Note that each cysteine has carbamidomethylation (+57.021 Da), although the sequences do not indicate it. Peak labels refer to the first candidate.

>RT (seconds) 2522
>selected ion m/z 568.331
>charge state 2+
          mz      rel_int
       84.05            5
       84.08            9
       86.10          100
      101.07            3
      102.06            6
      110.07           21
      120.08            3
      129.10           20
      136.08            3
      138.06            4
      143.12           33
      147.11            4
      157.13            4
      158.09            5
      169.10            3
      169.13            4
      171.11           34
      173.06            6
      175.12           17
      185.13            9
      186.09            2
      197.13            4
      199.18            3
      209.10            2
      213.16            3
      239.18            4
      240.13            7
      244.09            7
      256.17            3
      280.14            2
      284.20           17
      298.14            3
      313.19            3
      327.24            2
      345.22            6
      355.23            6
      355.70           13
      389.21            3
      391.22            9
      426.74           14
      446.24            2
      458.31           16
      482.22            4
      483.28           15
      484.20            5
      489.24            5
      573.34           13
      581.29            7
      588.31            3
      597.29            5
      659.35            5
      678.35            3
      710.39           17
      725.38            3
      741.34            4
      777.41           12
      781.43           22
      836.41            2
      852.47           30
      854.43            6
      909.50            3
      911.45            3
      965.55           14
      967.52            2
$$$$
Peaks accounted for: 86.10 (imm. L/I); 110.07 (imm. H); 143.12 (a2); 157.13 (int. IA-28); 158.09 (y1-17); 171.11 (b2); 175.12 (y1); 185.13 (int. IA); 209.10 (int. AH); 213.16 (int. VI); 256.17 (int. IAA); 280.14 (int. AAH); 284.20 (b3); 327.24 (a4); 345.22 (y3); 355.23 (b4); 355.70 (y6^2); 391.22 (y7^2); 426.74 (y8^2); 458.31 (y4); 483.28 (y9^2); 573.34 (y5); 678.35 (b7); 710.39 (y6); 781.43 (y7); 852.47 (y8); 965.55 (y9)
Peptide: AVIAAHDIGLR, 99%
PTMs: none; Monoisotopic mass: 1134.6509 Da; Explained intensity: 71%; Source protein: Nitrite/sulfite reductase, hemoprotein beta-component, ferrodoxin domain protein (Pden_0655, A1AZS3); Measured neutral mass: 1134.647 Da; Order not fixed by the main ion series: A1-V2, G9-L10

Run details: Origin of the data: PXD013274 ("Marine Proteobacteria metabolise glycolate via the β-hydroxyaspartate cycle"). Sample origin: Paracoccus denitrificans PD1222. Mid-exponential cells in minimal medium with succinate or glycolate; SDS lysis with heat and sonication, TCEP reduction, iodoacetamide alkylation, SP3 cleanup, trypsin digestion, C18 desalting; LC-MS/MS on Q Exactive. Experimental condition: strain: PD1222; material: cells; time: mid-exponential phase; extract: SDS lysate, tryptic peptides (SP3). Protease for the digest: trypsin. The mass spectrometer used for acquisition was Q Exactive.